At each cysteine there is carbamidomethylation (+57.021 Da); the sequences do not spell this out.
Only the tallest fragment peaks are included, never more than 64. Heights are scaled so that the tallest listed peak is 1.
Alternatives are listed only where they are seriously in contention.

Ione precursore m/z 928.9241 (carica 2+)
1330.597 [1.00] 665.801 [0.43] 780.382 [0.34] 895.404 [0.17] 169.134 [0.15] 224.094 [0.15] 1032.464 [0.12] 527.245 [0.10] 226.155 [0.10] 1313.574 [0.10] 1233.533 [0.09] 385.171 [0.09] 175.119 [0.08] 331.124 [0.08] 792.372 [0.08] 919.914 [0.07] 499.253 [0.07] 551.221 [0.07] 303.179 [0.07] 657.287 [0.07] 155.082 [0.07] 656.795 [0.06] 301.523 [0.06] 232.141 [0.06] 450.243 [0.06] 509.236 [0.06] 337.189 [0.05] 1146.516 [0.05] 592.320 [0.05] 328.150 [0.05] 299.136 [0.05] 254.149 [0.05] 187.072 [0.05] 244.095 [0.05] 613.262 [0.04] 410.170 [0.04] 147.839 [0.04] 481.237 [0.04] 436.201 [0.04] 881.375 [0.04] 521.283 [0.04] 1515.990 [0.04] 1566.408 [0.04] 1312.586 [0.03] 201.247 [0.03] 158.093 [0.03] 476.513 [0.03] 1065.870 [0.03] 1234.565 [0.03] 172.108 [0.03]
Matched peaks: y1 +R = 175.12 | y2 +G = 232.14 | y3 +A = 303.18 | y4 +F = 450.24 | y5 +A = 521.28 | y6 +A = 592.32 | y8 +GM = 780.38 | y9 +D = 895.40 | y10 +H = 1032.46 | y11 +N = 1146.52 | y12 +S = 1233.53 | y13 +P = 1330.60 | y13(2+) = 665.80 | y16(2+) +GPV = 792.37 | b4 = 331.12 | b6 +PV = 527.25 | y1-17 = 158.09 | y13-18 = 1312.59 | y13-17 = 1313.57 | y13-18(2+) = 656.80 | y13-17(2+) = 657.29 | b5-18 = 410.17 | b6-18 = 509.24 | a6 = 499.25 | precursor-18(2+) = 919.91 | int GP = 155.08 | int GE = 187.07 | int GEG = 244.10 | int GPV = 254.15 | int PSN = 299.14 | int PSNHD = 551.22
Likeliest peptide: SGEGPVPSNHDGMAAFAGR
Assignment confidence: firm
Modifications: none
Elemental formula: C77H117N25O27S
Precursor neutral mass: 1855.834 Da
Order not shown by the fragments: S1-E3, P5-V6, G12-M13

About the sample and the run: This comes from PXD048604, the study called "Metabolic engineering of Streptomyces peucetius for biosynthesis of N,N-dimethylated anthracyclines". Material from Streptomyces peucetius subsp. caesius was analysed. Enzymatic digestion was performed using trypsin. Fragmentation: HCD; instrument: Q Exactive HF.